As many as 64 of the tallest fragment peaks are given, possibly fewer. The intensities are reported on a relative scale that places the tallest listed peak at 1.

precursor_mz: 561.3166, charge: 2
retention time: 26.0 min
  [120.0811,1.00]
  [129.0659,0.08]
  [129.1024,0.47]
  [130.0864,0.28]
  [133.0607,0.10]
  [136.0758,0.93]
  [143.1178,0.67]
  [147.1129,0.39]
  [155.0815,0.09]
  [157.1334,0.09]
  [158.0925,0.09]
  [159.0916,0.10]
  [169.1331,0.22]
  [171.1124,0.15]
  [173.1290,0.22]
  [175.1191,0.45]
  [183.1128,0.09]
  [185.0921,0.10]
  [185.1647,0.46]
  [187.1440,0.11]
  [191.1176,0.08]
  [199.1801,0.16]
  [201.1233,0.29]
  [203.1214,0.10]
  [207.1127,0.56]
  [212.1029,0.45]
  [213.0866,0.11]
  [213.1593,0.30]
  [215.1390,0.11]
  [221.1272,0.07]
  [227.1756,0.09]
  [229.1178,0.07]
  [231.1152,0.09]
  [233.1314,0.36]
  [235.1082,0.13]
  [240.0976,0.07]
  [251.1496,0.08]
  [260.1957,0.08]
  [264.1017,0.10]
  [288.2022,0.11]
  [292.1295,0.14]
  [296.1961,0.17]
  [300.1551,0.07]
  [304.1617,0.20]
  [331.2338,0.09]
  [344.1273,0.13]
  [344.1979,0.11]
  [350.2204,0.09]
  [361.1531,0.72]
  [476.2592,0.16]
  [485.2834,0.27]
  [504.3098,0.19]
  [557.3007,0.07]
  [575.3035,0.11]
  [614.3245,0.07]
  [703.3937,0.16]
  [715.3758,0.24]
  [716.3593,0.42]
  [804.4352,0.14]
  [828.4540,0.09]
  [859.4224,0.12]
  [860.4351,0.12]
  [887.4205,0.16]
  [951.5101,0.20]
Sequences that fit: {"GIFTKEDALK": "near certain"}
Mods: none
Monoisotopic mass: 1120.6128 Da
Mass error: +5.2 ppm
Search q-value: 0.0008
Source protein: Pyruvate dehydrogenase protein X component, mitochondrial (Pdhx, Q8BKZ9)
Position in protein: 209-218
Protein's organism: Mus musculus
Precursor neutral mass: 1120.619 Da
Order taken from the database: G1-I2, E6-D7
Ions assigned: 147.1129 is y1 +K | 260.1957 is y2 +L | 331.2338 is y3 +A | 575.3035 is y5 +ED | 703.3937 is y6 +K | 804.4352 is y7 +T | 951.5101 is y8 +F | 476.2592 is y8^2 | 171.1124 is b2 +GI | 129.1024 is y1-18 | 130.0864 is y1-17 | 557.3007 is y5-18 | 143.1178 is a2 | 300.1551 is internal DAL | 120.0811 is imm. F

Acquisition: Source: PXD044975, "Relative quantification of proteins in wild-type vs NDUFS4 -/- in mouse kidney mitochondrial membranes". The sample was obtained from Mus musculus. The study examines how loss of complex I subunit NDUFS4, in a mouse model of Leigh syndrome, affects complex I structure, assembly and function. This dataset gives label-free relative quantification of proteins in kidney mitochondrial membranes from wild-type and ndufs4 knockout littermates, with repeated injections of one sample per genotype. Kidney mitochondrial membranes (20 µg) digested with trypsin in 0.5% deoxycholate for 48 h; deoxycholate removed by ethyl acetate extraction; nano C18 reverse-phase LC, 84 min gradient; Q Exactive Plus, HCD top-10 DDA, label-free. Sample conditions: material: kidney mitochondrial membranes; genotype: wild type; health: healthy; time: age 4-5 weeks. The proteins had been digested by trypsin. The technique used to fragment the peptides was HCD.